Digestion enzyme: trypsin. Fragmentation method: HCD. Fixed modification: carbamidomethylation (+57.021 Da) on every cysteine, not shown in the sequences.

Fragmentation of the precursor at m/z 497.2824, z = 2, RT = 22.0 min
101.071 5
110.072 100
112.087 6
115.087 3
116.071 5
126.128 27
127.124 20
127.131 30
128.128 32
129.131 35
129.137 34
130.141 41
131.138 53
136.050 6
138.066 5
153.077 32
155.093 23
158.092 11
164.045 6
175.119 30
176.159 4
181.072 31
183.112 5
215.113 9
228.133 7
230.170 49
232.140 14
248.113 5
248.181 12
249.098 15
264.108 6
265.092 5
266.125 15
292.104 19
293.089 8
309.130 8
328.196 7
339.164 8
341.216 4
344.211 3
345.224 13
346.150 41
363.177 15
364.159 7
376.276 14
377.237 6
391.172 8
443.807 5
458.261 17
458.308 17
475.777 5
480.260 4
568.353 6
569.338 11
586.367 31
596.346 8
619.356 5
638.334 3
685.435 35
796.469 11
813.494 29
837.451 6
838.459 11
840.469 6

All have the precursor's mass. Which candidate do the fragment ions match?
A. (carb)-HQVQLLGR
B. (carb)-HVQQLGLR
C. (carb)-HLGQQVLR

A, which is (carb)-HQVQLLGR. The counts of b and y ions that match are 9 for A, 6 for B and 3 for C.

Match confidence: confident
Explained peaks:
  110.072 imm(H)
  685.435 y6
  153.077 a1
  586.367 y5
  181.072 b1
  175.119 y1
  813.494 y7
  292.104 b2-NH3
  458.308 y4
  232.140 y2
  345.224 y3
  569.338 y5-NH3
  158.092 y1-NH3
  796.469 y7-NH3
  215.113 y2-NH3
  391.172 b3-NH3
  309.130 b2
  328.196 y3-NH3
  112.087 imm(R-NH3)
  101.071 imm(Q)
  341.216 internal VQL